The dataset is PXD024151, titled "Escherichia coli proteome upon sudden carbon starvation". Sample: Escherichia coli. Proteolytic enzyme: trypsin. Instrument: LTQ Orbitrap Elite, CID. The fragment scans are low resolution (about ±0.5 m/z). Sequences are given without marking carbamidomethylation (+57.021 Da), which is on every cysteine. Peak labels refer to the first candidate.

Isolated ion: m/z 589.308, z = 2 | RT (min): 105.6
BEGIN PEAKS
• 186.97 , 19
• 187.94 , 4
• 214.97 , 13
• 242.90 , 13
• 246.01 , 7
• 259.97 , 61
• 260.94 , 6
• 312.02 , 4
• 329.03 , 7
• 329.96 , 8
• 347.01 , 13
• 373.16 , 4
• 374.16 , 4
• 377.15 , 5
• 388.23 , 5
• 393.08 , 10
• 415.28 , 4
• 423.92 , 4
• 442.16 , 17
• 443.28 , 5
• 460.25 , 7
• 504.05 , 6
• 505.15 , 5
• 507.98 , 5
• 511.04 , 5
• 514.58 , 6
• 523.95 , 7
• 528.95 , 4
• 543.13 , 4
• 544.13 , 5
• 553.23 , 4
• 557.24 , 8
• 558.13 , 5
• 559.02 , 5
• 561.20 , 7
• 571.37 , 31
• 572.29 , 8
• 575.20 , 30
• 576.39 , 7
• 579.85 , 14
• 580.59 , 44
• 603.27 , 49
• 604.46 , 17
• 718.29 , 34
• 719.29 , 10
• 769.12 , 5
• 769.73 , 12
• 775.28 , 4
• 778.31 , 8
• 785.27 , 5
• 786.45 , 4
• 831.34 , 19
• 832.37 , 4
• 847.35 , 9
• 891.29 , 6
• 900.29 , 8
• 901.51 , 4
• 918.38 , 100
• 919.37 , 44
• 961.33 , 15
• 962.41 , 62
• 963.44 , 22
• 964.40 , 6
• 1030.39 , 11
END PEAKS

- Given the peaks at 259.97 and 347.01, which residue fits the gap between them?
  The difference is 87.04, which corresponds to serine (S), residue mass 87.03.

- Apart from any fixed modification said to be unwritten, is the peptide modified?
  Nope.

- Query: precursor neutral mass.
  The calculation (m/z − 1.00728) × 2 returns 1176.601 Da.

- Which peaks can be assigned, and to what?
  y2+ 246.01 | y3+ 393.08 | y5+ 603.27 | y6+ 718.29 | y7+ 831.34 | y8+ 918.38 | b2+ 259.97 | b3+ 347.01 | b5+ 575.20 | b7+ 785.27 | y8-H2O+ 900.29 | b2-NH3+ 242.90 | b3-H2O+ 329.03 | b3-NH3+ 329.96 | b4-H2O+ 442.16 | b5-H2O+ 557.24 | precursor-H2O++ 580.59 | b4-H2O+ isotope 443.28 | b5+ isotope 576.39 | y5+ isotope 604.46 | y6+ isotope 719.29 | y7+ isotope 832.37 | y8+ isotope 919.37

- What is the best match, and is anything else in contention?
  MQSLDPLFAR
Est. probability: 99%
Also possible: none in contention

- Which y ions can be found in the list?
  y2, y3, y5, y6, y7 and y8.

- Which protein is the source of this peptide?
  Uncharacterized protein YneG (yneG, P76148), residues 1 to 10.